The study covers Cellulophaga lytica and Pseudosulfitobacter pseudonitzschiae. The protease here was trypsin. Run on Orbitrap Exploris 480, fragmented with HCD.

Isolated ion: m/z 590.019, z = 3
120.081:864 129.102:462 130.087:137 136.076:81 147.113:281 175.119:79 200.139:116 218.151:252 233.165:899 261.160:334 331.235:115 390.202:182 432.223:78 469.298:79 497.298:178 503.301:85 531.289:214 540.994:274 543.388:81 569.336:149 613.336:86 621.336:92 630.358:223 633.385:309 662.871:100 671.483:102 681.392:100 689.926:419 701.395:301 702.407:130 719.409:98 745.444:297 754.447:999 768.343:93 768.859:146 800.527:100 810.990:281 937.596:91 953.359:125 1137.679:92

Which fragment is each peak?
120.081 imm F | 129.102 y1-H2O | 130.087 y1-NH3 | 147.113 y1 | 200.139 y2-H2O | 218.151 y2 | 233.165 a2 | 261.160 b2 | 331.235 y3 | 390.202 b3 | 469.298 y8 2+ | 503.301 y13 3+ | 540.994 y14 3+ | 543.388 y5 | 569.336 y10 2+ | 613.336 b10 2+ | 633.385 y11 2+ | 662.871 b11 2+ | 671.483 y6 | 689.926 y12 2+ | 719.409 b12 2+ | 745.444 y13-H2O 2+ | 754.447 y13 2+ | 800.527 y7 | 810.990 y14 2+

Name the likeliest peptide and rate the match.
FLELKAEHEKVIIAK [0.99]
Likely also present: MNKEGYDDIAVVQER, 3+, precursor 589.62. Ions: 175.119 y1 | 432.223 y3 | 531.289 y4 | 630.358 y5 | 701.395 y6